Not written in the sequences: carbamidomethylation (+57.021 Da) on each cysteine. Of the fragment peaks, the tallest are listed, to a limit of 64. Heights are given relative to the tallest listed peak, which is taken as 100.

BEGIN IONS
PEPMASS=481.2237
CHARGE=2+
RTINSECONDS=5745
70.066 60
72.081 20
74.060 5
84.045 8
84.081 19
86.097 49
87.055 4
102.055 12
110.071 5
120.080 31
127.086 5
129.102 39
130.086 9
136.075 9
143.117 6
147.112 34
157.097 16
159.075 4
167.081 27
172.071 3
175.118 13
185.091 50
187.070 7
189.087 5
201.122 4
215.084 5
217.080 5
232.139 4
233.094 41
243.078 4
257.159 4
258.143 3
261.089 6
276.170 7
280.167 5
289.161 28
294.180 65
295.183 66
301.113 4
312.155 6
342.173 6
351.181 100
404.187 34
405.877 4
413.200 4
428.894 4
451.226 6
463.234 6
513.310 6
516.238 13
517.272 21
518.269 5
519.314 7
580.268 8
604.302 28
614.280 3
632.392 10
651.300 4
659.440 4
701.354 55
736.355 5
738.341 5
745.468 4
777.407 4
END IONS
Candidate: EMPSLN[Deamidated]GGR, almost certain, 99%
PTMs: deamidation on N6
Theoretical neutral mass: 960.4335 Da
Backbone bonds with an ion: 7 of 8
Precursor neutral mass: 960.433 Da
Order taken from the database: E1-M2
What each peak is:
70.07 imm(P)
84.05 imm(E-H2O)
86.10 imm(L/I)
102.06 a1+
157.10 internal PS-CO
167.08 internal PS-H2O
175.12 y1+
185.09 internal PS
201.12 internal SL
232.14 y2+
233.09 a2+
243.08 b2-H2O+
261.09 b2+
289.16 y3+
342.17 y7-H2O++
351.18 y7++
404.19 y4+
413.20 internal PSLN[Deamidated]
517.27 y5+
604.30 y6+
701.35 y7+

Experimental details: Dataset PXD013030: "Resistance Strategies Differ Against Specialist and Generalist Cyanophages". Enzyme used for proteolysis: trypsin. MS/MS on Q Exactive, fragmentation by HCD.